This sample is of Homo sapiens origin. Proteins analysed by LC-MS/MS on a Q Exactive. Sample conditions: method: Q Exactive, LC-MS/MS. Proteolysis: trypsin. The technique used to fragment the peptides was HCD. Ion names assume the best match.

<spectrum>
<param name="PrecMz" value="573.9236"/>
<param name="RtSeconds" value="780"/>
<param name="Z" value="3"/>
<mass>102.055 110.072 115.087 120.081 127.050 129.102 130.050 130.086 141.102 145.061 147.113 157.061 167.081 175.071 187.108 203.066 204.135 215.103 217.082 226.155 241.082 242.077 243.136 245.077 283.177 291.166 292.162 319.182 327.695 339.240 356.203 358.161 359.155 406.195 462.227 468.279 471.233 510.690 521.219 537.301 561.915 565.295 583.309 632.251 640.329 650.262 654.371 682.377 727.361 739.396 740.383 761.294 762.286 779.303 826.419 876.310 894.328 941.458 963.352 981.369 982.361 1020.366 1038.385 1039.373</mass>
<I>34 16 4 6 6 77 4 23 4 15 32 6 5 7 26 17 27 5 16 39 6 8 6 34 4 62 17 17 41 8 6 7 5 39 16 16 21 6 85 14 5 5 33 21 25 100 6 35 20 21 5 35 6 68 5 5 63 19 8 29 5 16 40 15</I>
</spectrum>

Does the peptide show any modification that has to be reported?
No reportable modification.

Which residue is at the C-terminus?
K = lysine.

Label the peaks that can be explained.
* 147.11 = y1 +K
* 204.14 = y2 +G
* 291.17 = y3 +S
* 406.20 = y4 +D
* 521.22 = y5 +D
* 650.26 = y6 +E
* 779.30 = y7 +E
* 894.33 = y8 +D
* 981.37 = y9 +S
* 1038.39 = y10 +G
* 226.16 = b2 +PK
* 339.24 = b3 +I
* 468.28 = b4 +E
* 583.31 = b5 +D
* 292.16 = b5^2
* 682.38 = b6 +V
* 739.40 = b7 +G
* 826.42 = b8 +S
* 941.46 = b9 +D
* 471.23 = b9^2
* 129.10 = y1-H2O
* 130.09 = y1-NH3
* 187.11 = y2-NH3
* 632.25 = y6-H2O
* 761.29 = y7-H2O
* 762.29 = y7-NH3
* 876.31 = y8-H2O
* 963.35 = y9-H2O
* 1020.37 = y10-H2O
* 510.69 = y10-H2O^2
* 565.30 = b5-H2O
* 462.23 = b9-H2O^2
* 127.05 = internal GS-H2O
* 145.06 = internal GS
* 175.07 = internal SD-CO
* 203.07 = internal SD
* 215.10 = internal DV
* 217.08 = internal ED-CO
* 243.14 = internal IE
* 245.08 = internal ED
* 358.16 = internal IED
* 359.16 = internal DVGS
* 102.06 = imm(E)

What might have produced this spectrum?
{"PKIEDVGSDEEDDSGK": "99%"}

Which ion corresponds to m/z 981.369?
The peak at m/z 981.369 belongs to y9, i.e. the last 9 residues (SDEEDDSGK), charge 1+.

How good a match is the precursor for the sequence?
The error is +0.4 ppm relative to the theoretical m/z of 573.9234.

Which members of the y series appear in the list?
y1, y2, y3, y4, y5, y6, y7, y8, y9 and y10.